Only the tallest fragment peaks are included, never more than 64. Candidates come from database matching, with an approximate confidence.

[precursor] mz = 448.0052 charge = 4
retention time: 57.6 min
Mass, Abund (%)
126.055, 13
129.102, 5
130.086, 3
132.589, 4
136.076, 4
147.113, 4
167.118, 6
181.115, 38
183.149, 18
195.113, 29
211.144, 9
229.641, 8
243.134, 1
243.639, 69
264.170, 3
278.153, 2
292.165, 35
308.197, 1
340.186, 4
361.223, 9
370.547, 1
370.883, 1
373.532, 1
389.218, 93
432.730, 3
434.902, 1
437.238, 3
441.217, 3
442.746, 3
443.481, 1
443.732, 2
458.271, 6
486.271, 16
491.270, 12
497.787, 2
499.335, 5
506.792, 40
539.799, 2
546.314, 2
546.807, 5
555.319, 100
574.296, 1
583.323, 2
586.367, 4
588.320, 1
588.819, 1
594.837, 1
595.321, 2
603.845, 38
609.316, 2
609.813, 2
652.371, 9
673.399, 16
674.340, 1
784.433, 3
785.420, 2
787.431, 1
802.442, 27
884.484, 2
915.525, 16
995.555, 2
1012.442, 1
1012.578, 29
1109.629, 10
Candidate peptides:
1. PPPPPPPPPLESSPRVK (0.99)
Formula: C84H133N21O22
Precursor mass error: -1.0 ppm
Explained intensity: 74%
Bonds covered: 13 of 16
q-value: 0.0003
Observed mass: 1787.992 Da
Cleavage: one end was not made by the enzyme
Residues the ladder does not order: P14-V16
Marked peaks: 129.102 = y1-H2O; 130.086 = y1-NH3; 147.113 = y1; 167.118 = y4³⁺; 183.149 = int(PL-CO); 195.113 = b2; 211.144 = int(PL); 243.134 = int(LE); 264.170 = a3; 292.165 = b3; 308.197 = int(PPL); 340.186 = int(PLE); 361.223 = a4; 370.547 = y10³⁺; 370.883 = y10³⁺+i; 389.218 = b4; 437.238 = int(PPLE); 486.271 = b5; 497.787 = y9-H2O²⁺; 499.335 = y4; 506.792 = y9²⁺; 546.314 = y10-H2O²⁺; 546.807 = y10-NH3²⁺; 555.319 = y10²⁺; 583.323 = b6; 586.367 = y5; 594.837 = y11-H2O²⁺; 603.845 = y11²⁺; 652.371 = y12²⁺; 673.399 = y6; 784.433 = y7-H2O; 785.420 = y7-NH3; 802.442 = y7; 915.525 = y8; 995.555 = y9-NH3; 1012.578 = y9; 1109.629 = y10

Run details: The proteins had been digested by trypsin. The fragmentation method was HCD, and the measurements were made on Orbitrap Exploris 480.